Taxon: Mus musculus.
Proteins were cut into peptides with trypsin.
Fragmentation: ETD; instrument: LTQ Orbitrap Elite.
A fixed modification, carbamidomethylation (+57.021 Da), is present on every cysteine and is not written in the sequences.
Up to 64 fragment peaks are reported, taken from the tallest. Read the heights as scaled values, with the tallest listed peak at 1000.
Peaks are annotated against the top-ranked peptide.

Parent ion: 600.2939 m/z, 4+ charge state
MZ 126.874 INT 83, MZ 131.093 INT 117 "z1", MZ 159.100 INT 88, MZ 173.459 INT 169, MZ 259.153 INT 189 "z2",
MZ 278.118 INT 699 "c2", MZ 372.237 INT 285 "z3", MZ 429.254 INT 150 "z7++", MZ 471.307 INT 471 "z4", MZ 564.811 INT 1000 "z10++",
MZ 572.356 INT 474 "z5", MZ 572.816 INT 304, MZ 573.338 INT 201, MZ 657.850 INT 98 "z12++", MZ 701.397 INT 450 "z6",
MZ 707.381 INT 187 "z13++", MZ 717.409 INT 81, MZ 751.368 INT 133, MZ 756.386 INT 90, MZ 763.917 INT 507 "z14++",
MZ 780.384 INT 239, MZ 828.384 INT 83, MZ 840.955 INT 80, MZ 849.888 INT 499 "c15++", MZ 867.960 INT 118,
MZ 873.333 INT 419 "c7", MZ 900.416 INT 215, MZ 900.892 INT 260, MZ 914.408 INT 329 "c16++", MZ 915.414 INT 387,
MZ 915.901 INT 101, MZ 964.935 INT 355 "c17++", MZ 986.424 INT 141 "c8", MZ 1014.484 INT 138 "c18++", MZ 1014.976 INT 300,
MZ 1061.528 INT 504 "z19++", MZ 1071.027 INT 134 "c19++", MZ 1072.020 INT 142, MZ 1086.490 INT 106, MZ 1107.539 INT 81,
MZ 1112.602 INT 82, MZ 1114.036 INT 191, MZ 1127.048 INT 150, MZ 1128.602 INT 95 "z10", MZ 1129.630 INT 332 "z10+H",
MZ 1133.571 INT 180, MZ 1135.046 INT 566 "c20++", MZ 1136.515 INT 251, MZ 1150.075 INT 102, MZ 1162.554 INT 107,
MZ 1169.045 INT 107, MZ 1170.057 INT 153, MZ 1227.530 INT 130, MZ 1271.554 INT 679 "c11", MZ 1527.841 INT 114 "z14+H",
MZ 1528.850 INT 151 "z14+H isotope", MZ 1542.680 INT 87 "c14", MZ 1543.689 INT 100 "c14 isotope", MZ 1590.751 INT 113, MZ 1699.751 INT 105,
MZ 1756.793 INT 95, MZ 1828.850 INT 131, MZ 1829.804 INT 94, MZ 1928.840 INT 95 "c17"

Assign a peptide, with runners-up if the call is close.
  MENPSCHLVDASPSRETVLQK 99%

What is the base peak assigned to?
Ion z10++ is the peak at m/z 564.811: the last 10 residues (SPSRETVLQK), charge 2+.

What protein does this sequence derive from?
UMP-CMP kinase 2, mitochondrial (Cmpk2, Q3U5Q7), residues 417 to 437.

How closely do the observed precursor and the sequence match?
Theory gives m/z 600.2927; the error is then +2.0 ppm.